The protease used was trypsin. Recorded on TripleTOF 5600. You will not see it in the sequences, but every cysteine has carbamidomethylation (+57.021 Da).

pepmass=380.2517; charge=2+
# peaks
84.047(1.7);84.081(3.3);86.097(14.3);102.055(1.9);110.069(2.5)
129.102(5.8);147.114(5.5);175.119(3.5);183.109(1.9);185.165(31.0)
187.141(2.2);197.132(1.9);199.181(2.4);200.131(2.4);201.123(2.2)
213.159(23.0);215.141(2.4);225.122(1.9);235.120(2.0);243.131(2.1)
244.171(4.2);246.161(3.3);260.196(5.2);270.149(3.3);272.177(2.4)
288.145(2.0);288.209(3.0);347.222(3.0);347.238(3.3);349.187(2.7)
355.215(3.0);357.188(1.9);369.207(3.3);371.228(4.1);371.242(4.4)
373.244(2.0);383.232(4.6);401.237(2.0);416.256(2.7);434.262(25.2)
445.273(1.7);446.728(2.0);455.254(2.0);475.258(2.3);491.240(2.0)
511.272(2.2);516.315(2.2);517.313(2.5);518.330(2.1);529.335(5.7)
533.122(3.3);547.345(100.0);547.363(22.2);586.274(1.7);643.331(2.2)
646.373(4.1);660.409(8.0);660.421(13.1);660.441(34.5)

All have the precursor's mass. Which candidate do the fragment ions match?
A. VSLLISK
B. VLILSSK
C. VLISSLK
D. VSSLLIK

Choose C, VLISSLK. b and y ions that find a matching peak: 3 for A, 5 for B, 7 for C and 3 for D.

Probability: 90%
Alternative assignments: VILSSLK (confidence 10%)
Fragment matches (top candidate): 84.08 imm K-NH3; 86.10 imm L/I; 129.10 y1-H2O; 147.11 y1; 185.17 a2; 201.12 internal IS; 213.16 b2; 260.20 y2; 347.22 y3; 371.24 p-H2O^2+; 401.24 internal LISS; 416.26 y4-H2O; 434.26 y4; 529.34 y5-H2O; 547.35 y5; 660.42 y6